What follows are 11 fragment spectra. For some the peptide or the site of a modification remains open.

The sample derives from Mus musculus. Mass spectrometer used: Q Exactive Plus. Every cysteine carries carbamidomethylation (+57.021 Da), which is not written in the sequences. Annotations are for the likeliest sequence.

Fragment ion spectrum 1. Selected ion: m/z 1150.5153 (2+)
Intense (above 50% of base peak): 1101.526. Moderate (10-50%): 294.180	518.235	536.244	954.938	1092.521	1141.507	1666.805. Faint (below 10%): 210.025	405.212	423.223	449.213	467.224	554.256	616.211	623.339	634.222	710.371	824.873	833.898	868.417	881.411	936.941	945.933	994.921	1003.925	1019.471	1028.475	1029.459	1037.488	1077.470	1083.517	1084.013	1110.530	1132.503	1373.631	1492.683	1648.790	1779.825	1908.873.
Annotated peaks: y2 at 294.180, y3-H2O at 405.212, y3 at 423.223, b4-H2O at 449.213, b4 at 467.224, b5-H3PO4 at 536.244, b5-H2O at 616.211, y5 at 623.339, b5 at 634.222, y6 at 710.371, y14 2+ at 833.898, y15-H3PO4 2+ at 868.417, y16-H3PO4 2+ at 936.941, b17-H3PO4 2+ at 954.938, b17-H2O 2+ at 994.921, b17 2+ at 1003.925, b18-H3PO4 2+ at 1028.475, y17 2+ at 1029.459, b18 2+ at 1077.470, prec-H3PO4 2+ at 1101.526, prec-H2O 2+ at 1141.507, b13-H3PO4 at 1492.683, y14-H2O at 1648.790, y14 at 1666.805, b16-H3PO4 at 1779.825, b17-H3PO4 at 1908.873
Rank 1: ELSHS[Phospho]PPRENSFESSLEFK, confident
Mods: phosphorylation on S5; Calculated monoisotopic mass: 2299.0158 Da; Neutral mass: 2299.016 Da

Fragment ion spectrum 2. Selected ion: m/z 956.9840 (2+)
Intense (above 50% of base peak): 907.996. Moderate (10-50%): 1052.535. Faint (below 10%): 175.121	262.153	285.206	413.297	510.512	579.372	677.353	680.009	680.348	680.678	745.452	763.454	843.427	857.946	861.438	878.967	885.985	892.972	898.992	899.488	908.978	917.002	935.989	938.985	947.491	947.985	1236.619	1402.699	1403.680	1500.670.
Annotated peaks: -
Rank 1: unidentified
Neutral mass: 1911.953 Da

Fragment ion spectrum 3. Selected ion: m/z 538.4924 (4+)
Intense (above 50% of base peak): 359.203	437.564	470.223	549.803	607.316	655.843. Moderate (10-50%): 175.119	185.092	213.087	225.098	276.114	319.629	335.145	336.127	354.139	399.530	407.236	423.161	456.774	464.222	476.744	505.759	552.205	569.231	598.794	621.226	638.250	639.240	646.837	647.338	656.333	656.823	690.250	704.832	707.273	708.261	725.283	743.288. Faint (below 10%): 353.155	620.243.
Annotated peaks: y1 at 175.119, internal-SP at 185.092, internal-PD at 213.087, internal-SH at 225.098, b5-H2O 2+ at 276.114, b6-H2O 2+ at 319.629, b3-H2O at 335.145, b3-NH3 at 336.127, b3 at 353.155, internal-HSE at 354.139, y3 at 359.203, y10 3+ at 399.530, y7-H3PO4 2+ at 407.236, b4-NH3 at 423.161, y8-H3PO4 2+ at 456.774, y12 3+ at 470.223, y8 2+ at 505.759, y10-H3PO4 2+ at 549.803, b5-NH3 at 552.205, b5 at 569.231, y10 2+ at 598.794, y11-H3PO4 2+ at 607.316, b6-H2O at 638.250, b6-NH3 at 639.240, y12-H3PO4 2+ at 655.843, y12 2+ at 704.832, b7-H2O at 725.283, b7 at 743.288
Rank 1: QSHSESSPDGEVKSRT[Phospho]PSR, likely / QSHSESSPDGEVKS[Phospho]RTPSR, unlikely
Neutral mass: 2149.940 Da

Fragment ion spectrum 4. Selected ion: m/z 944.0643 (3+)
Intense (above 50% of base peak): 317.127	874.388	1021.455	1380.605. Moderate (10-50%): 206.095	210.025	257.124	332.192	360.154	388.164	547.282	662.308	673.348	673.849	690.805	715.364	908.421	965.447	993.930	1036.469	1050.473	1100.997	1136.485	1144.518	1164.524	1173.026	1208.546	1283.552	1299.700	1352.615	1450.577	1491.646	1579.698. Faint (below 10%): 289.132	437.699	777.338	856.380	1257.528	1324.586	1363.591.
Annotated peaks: internal-GQA at 257.124, a3 at 289.132, b3 at 317.127, y3 at 332.192, internal-PFD at 360.154, b4 at 388.164, y8 2+ at 437.699, y5 at 547.282, y6 at 662.308, y12 2+ at 690.805, y7 at 777.338, y8-H2O at 856.380, y8 at 874.388, y18-H3PO4 2+ at 993.930, y9 at 1021.455, y19-H3PO4 2+ at 1050.473, y20-H3PO4 2+ at 1100.997, y10 at 1136.485, y21-H3PO4 2+ at 1144.518, y22-H3PO4 2+ at 1173.026, y23-H3PO4 2+ at 1208.546, y23 2+ at 1257.528, y11 at 1283.552, y12 at 1380.605, b14 at 1450.577, y13-NH3 at 1491.646, y14 at 1579.698
Rank 1: MGQAGSTIS[Phospho]NSHAQPFDFPDDSQNAK, likely / MGQAGSTISNS[Phospho]HAQPFDFPDDSQNAK, unlikely
Neutral mass: 2829.171 Da

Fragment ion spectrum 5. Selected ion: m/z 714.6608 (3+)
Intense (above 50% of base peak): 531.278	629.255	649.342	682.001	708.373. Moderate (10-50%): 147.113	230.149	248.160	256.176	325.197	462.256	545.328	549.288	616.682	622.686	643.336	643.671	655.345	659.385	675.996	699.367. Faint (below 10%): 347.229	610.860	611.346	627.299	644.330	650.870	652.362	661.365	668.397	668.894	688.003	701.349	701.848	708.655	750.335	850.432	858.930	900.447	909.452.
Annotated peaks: y1 at 147.113, y2-H2O at 230.149, y2 at 248.160, b2 at 256.176, b3-H3PO4 at 325.197, y3 at 347.229, b4-H3PO4 at 462.256, y5 at 545.328, y11-H3PO4 2+ at 610.860, b5-H3PO4 at 629.255, y12-H3PO4 2+ at 659.385, prec-H3PO4 3+ at 682.001, y12-H2O 2+ at 699.367, y12 2+ at 708.373, prec-H2O 3+ at 708.655, b12-H3PO4 2+ at 750.335
Rank 1: RVS[Phospho]HS[Phospho]PPPKQRS[Phospho]PTVTK, confident
Mods: phosphorylation on S3, phosphorylation on S5 and phosphorylation on S12; Calculated monoisotopic mass: 2140.9585 Da; Neutral mass: 2140.961 Da

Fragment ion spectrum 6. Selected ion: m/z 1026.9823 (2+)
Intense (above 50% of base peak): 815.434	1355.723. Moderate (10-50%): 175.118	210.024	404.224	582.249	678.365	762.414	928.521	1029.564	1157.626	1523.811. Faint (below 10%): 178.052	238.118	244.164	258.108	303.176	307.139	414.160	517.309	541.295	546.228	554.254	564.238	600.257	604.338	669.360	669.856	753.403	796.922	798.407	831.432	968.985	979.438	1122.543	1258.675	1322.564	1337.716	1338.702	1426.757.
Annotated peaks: y1 at 175.118, b3-H2O at 258.108, y2 at 303.176, y3 at 404.224, y4 at 517.309, internal-PTQTL at 541.295, b7-H3PO4 at 600.257, y5 at 604.338, y12-H2O 2+ at 669.360, y12-NH3 2+ at 669.856, y12 2+ at 678.365, y14-H2O 2+ at 753.403, y14 2+ at 762.414, y15-H3PO4 2+ at 796.922, y7-NH3 at 798.407, y7 at 815.434, y8 at 928.521, y9 at 1029.564, y10 at 1157.626, y11 at 1258.675, y12-H2O at 1337.716, y12-NH3 at 1338.702, y12 at 1355.723, y13 at 1426.757, y14 at 1523.811
Rank 1: STSSS[Phospho]PAPTQTLPNSITQR, likely / STS[Phospho]SSPAPTQTLPNSITQR, unlikely
Neutral mass: 2051.950 Da

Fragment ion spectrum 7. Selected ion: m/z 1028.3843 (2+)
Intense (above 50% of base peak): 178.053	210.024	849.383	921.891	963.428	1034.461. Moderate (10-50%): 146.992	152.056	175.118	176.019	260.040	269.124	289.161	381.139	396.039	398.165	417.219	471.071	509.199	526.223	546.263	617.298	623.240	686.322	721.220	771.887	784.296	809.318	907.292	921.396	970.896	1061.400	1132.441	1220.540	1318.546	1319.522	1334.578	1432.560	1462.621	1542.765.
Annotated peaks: y1 at 175.118, b3-H3PO4 at 269.124, y2 at 289.161, b4-H3PO4 at 398.165, y3 at 417.219, b5-H3PO4 at 526.223, y4 at 546.263, y5 at 617.298, y6-H3PO4 at 686.322, b6-NH3 at 721.220, y6 at 784.296, y7-H3PO4 at 849.383, b7-NH3 at 907.292, y8-H3PO4 at 963.428, y9-H3PO4 at 1034.461, y8 at 1061.400, y9 at 1132.441, y10-H3PO4 at 1220.540, y11-H3PO4 at 1334.578, y11 at 1432.560
Rank 1: QAS[Phospho]EQNWANYS[Phospho]AEQNR, confident
Mods: phosphorylation on S3 and phosphorylation on S11; Calculated monoisotopic mass: 2054.7521 Da; Neutral mass: 2054.754 Da

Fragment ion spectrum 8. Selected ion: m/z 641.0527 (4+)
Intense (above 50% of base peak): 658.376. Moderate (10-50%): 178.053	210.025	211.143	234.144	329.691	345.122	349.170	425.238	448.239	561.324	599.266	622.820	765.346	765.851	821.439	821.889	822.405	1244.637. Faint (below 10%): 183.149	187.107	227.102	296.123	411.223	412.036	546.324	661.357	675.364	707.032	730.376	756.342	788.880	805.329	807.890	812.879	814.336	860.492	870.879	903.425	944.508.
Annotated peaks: -
Rank 1: none found
Neutral mass: 2560.182 Da

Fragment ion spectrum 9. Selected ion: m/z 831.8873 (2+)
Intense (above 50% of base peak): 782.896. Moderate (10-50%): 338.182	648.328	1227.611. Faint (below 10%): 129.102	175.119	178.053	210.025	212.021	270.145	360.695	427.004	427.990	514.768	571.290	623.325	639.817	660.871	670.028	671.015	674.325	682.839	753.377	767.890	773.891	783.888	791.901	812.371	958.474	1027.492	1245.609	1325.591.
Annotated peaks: -
Rank 1: none found
Neutral mass: 1661.760 Da

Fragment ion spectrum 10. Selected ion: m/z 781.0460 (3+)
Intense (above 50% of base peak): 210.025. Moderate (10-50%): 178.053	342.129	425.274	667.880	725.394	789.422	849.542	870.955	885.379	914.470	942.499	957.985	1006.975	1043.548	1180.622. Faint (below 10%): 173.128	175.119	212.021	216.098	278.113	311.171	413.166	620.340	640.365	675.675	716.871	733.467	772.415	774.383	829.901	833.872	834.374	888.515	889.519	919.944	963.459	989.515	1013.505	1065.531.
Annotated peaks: -
Rank 1: no confident match
Neutral mass: 2340.116 Da

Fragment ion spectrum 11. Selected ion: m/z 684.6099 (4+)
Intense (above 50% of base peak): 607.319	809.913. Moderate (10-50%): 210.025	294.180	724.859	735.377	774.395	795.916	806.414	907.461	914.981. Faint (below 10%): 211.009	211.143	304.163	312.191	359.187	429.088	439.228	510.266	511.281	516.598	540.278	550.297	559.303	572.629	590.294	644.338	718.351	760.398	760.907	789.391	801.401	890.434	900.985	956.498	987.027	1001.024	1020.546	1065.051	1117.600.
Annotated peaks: -
Rank 1: unidentified
Neutral mass: 2734.410 Da